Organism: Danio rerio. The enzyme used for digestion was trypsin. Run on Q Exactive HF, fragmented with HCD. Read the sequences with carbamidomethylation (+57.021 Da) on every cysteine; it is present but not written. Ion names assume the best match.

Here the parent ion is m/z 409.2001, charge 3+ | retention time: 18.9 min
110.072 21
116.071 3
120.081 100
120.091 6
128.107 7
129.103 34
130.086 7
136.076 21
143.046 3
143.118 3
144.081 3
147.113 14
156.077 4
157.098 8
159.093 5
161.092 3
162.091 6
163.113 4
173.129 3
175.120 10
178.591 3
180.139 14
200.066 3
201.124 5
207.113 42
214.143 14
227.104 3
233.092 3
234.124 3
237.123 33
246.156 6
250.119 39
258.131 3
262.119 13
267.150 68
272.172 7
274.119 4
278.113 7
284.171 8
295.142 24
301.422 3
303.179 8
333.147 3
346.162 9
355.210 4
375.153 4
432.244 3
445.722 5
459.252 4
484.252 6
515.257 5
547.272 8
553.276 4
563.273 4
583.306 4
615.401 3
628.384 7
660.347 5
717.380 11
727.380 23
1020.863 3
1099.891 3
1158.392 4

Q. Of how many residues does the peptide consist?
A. 11 residues long.

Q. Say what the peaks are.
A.
147.11  y1 +K
284.17  y2 +H
355.21  y3 +A
484.25  y4 +E
727.38  y7 +GSV
445.72  y8^2+ +Y
129.10  y1-H2O
130.09  y1-NH3
207.11  a2
110.07  H immonium
120.08  F immonium
136.08  Y immonium

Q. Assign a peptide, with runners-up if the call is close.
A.
#1 SFTYGSVEAHK 0.99